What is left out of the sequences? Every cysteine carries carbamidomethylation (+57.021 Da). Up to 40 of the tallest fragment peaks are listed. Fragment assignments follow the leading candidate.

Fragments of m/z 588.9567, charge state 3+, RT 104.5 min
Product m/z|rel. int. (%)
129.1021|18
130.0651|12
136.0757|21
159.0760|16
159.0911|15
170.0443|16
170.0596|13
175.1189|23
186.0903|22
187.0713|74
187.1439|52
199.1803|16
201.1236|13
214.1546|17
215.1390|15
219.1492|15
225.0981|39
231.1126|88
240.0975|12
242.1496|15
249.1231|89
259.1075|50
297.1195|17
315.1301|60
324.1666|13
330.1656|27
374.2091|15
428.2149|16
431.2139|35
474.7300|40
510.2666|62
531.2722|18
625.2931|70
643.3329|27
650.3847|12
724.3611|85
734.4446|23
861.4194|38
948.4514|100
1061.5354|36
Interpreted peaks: {"175.1189": "y1 +R", "510.2666": "y4 +TFS", "625.2931": "y5 +D", "724.3611": "y6 +V", "861.4194": "y7 +H", "431.2139": "y7²⁺", "948.4514": "y8 +S", "474.7300": "y8²⁺", "1061.5354": "y9 +I", "531.2722": "y9²⁺", "643.3329": "y11-NH3²⁺", "259.1075": "b2-H2O", "249.1231": "a2", "159.0760": "int GE-CO", "187.0713": "int GE", "201.1236": "int IS", "214.1546": "int QL-CO", "225.0981": "int SH", "242.1496": "int QL", "297.1195": "int GEQ-H2O", "315.1301": "int GEQ", "324.1666": "int SHV", "428.2149": "int GEQL"}
Plausible peptides:
- EFGEQLISHVDTFSR, 0.99
Elemental formula: C78H117N21O26; Calculated mass: 1763.8479 Da; Error: +0.2 ppm; Matched intensity: 71%; Bonds covered: 7 of 14; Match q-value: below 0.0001; Measured neutral mass: 1763.848 Da

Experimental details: The material is from Glycine max. Sample details: material: leaf; setting: growth chamber, vermiculite; time: 28 days after planting. For digestion, trypsin was used. Acquisition instrument: Q Exactive HF.